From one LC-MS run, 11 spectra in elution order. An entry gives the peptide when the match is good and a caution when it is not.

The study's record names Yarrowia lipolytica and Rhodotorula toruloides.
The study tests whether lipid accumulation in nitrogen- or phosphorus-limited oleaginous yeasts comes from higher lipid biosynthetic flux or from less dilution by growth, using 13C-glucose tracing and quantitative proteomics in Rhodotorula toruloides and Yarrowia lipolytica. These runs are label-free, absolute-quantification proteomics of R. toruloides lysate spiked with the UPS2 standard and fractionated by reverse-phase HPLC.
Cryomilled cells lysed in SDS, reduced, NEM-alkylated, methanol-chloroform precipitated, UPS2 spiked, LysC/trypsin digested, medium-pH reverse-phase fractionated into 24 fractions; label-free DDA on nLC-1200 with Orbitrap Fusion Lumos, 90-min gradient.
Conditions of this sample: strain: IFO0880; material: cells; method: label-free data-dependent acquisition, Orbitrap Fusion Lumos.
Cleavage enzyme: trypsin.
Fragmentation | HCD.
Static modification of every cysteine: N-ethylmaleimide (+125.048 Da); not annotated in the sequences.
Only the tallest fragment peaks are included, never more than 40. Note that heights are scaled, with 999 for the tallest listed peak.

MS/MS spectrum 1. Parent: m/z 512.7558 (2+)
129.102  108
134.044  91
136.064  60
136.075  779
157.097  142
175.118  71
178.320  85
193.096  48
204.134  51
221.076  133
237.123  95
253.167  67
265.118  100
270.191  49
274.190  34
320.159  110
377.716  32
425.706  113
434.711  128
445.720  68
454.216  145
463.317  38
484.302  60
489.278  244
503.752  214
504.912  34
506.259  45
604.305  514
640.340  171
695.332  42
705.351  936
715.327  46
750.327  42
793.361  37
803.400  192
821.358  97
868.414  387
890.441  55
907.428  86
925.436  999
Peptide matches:
  VGYTDSQVR, 0.99
Chemical formula: C43H69N13O16 | Precursor mass error: -1.4 ppm | Intensity explained: 77% | Residues the ladder does not order: S6-Q7
Ions assigned: a2 (129.10); Imm-Y (136.08); b2 (157.10); y1 (175.12); int YT-28 (237.12); int YT (265.12); y2 (274.19); b3 (320.16); y7-18^2 (425.71); y7^2 (434.71); y8-18^2 (454.22); y4 (489.28); p-18^2 (503.75); y5 (604.31); y6 (705.35); y7 (868.41); y8-18 (907.43); y8 (925.44)

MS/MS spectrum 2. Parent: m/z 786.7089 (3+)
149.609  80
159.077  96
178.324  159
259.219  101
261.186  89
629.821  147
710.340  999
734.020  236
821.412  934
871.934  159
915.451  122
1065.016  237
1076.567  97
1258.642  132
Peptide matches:
  SAAPSDSTPSAQPPASRPSGSTSSK, 0.90
Chemical formula: C95H156N30O40 | Precursor mass error: -2.0 ppm | Intensity explained: 85% | Residues the ladder does not order: S1-A2, P4-D6, P9-Q12, P13-K25
Ions assigned: b2 (159.08); y13^2 (629.82); y22^3 (710.34); y23^3 (734.02); y17^2 (821.41); y18^2 (871.93); y19^2 (915.45); y22^2 (1065.02); y13 (1258.64)

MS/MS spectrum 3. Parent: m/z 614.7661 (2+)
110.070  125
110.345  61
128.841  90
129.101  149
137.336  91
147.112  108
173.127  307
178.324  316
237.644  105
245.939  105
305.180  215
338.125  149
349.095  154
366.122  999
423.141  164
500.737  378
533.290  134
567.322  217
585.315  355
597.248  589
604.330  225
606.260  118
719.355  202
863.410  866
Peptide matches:
  CHGSDAVESAK, 0.99
Chemical formula: C49H77N15O20S | Precursor mass error: -1.1 ppm | Intensity explained: 62% | Residues the ladder does not order: V7-E8, S9-A10
Ions assigned: Imm-H (110.07); y1-18 (129.10); y1 (147.11); y3 (305.18); a2 (338.13); b2 (366.12); b3 (423.14); y10^2 (500.74); y5 (533.29); y6 (604.33); p-17^2 (606.26); y7 (719.36); y9 (863.41)

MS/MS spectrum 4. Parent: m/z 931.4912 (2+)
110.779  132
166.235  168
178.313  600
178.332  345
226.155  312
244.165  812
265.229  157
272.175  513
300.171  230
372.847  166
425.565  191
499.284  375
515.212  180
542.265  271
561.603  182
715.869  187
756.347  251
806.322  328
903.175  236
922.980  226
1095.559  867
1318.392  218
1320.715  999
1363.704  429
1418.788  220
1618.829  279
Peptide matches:
  WINQPKPETTPAPSAPK, 0.90
Chemical formula: C85H132N22O25 | Precursor mass error: -3.0 ppm | Intensity explained: 60% | Residues the ladder does not order: W1-I2, N3-Q4, P5-K6, P7-A12, P13-A15, P16-K17
Ions assigned: y2-18 (226.16); y2 (244.17); a2 (272.18); b2 (300.17); y5 (499.28); b4 (542.27); p-17^2 (922.98); y11 (1095.56); y13 (1320.72); b12 (1363.70); b15 (1618.83)

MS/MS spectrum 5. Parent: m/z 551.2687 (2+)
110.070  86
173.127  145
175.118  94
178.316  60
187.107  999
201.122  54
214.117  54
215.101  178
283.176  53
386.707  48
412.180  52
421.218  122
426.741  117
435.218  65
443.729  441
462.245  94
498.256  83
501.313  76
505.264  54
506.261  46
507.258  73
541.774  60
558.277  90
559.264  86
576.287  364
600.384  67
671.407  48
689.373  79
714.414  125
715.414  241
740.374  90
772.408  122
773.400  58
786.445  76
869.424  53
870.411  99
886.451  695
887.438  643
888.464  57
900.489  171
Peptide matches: not identified

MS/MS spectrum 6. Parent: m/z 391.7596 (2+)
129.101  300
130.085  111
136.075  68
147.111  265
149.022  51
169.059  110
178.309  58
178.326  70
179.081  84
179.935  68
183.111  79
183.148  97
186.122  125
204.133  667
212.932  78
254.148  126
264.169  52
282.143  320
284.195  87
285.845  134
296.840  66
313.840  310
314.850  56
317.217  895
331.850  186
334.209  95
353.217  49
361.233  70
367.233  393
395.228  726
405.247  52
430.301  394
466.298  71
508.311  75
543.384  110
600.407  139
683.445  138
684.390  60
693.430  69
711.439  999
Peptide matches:
  VT(-h2o)GLIIGK, 0.90
Chemical formula: C37H67N9O9 | Precursor mass error: -1.9 ppm | Intensity explained: 50% | Residues the ladder does not order: none
Ions assigned: y1-18 (129.10); y1-17 (130.09); y1 (147.11); b2 (183.11); y2-18 (186.12); y2 (204.13); int T(-h2o)GL (254.15); int GLI (284.20); y3 (317.22); b4 (353.22); int T(-h2o)GLI (367.23); y4 (430.30); b5 (466.30); y5 (543.38); y6 (600.41); y7 (683.45)

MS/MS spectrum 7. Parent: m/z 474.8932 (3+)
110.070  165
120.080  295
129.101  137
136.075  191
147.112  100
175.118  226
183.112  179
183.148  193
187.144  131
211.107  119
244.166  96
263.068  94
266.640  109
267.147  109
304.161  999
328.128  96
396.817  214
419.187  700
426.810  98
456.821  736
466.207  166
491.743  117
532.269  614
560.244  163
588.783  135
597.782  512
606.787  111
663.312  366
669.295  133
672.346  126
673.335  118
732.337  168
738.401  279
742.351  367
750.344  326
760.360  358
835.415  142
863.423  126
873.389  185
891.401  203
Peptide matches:
  LN(-nh3)PDHLSMLDER, 0.75
  something else, 0.25
Ions assigned: Imm-H (110.07); y1 (175.12); a2 (183.11); b2 (211.11); y4^2 (266.64); y2 (304.16); y3 (419.19); y8-18^2 (491.74); y4 (532.27); b5 (560.24); y10-18^2 (597.78); y10^2 (606.79); y5 (663.31); y6-18 (732.34); b7-18 (742.35); y6 (750.34); b7 (760.36); y7 (863.42); b8-18 (873.39); b8 (891.40)

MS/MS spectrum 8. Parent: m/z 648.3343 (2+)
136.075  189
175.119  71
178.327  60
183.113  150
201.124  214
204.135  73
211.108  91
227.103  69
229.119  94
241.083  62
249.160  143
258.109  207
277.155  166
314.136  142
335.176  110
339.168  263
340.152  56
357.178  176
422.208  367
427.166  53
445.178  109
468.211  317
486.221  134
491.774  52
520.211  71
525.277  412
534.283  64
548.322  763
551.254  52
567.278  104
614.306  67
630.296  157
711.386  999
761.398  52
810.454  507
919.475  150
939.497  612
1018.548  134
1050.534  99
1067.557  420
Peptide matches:
  EVQEVYPYLR, 0.99
Chemical formula: C60H90N14O18 | Precursor mass error: -1.3 ppm | Intensity explained: 76% | Residues the ladder does not order: E1-V2, P7-L9
Ions assigned: Imm-Y (136.08); y1 (175.12); a2 (201.12); b2-18 (211.11); b2 (229.12); int YL-28 (249.16); int QE (258.11); int YL (277.16); b3-18 (339.17); b3-17 (340.15); b3 (357.18); b4-18 (468.21); b4 (486.22); y8-18^2 (525.28); y8^2 (534.28); y4 (548.32); b5-18 (567.28); y5 (711.39); y6 (810.45); y7 (939.50); y8-17 (1050.53); y8 (1067.56)

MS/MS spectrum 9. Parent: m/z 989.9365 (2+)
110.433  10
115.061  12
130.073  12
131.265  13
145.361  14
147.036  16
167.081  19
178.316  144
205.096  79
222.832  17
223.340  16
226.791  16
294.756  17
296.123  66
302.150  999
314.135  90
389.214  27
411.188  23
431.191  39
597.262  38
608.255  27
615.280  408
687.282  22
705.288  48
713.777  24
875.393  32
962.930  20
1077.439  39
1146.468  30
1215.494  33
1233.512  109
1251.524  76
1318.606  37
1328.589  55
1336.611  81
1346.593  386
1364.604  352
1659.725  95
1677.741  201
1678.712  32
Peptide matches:
  ETSSHYGLDSSSIPSEPW, 0.90
Chemical formula: C86H123N21O33 | Precursor mass error: -0.4 ppm | Intensity explained: 85% | Residues the ladder does not order: E1-Y6, G7-L8, D9-S10, P14-S15
Ions assigned: y1 (205.10); int PSE-18 (296.12); y2 (302.15); int PSE (314.14); int PSEP (411.19); y3 (431.19); y5-18 (597.26); y5 (615.28); b6-18 (687.28); b6 (705.29); b8 (875.39); b10 (1077.44); b11-18 (1146.47); b12-18 (1233.51); b12 (1251.52); a13 (1336.61); b13-18 (1346.59); b13 (1364.60); b16-18 (1659.73); b16 (1677.74)

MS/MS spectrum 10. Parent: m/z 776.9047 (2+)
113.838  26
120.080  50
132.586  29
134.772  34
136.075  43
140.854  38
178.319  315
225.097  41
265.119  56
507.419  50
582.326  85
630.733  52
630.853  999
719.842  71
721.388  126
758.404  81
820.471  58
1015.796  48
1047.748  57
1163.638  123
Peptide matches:
  EYPPFVVPNYSIK, 0.90
Chemical formula: C76H109N15O20 | Precursor mass error: -1.6 ppm | Intensity explained: 62% | Residues the ladder does not order: E1-Y2, P4-V7, P8-K13
Ions assigned: Imm-F (120.08); Imm-Y (136.08); a2 (265.12); y10^2 (582.33); y11^2 (630.85); y6 (721.39); y10 (1163.64)

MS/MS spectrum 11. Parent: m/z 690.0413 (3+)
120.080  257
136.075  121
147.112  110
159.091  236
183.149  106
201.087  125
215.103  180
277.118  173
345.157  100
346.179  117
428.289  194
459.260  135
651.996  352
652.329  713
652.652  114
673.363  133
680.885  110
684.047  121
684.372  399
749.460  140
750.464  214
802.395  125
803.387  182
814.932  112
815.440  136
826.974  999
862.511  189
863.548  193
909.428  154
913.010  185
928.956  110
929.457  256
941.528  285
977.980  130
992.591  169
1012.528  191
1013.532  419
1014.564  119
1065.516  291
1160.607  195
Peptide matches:
  WGTAPTGRPHLGYFVPLAK, 0.85
  something else, 0.15
Chemical formula: C99H146N26O23 | Precursor mass error: -1.6 ppm | Intensity explained: 35% | Residues the ladder does not order: P5-V15, P16-A18
Ions assigned: Imm-F (120.08); Imm-Y (136.08); y1 (147.11); Imm-W (159.09); b3 (345.16); y4 (428.29); p-18^3 (684.05); p-17^3 (684.37); y15^2 (826.97); y17^2 (913.01); y18^2 (941.53)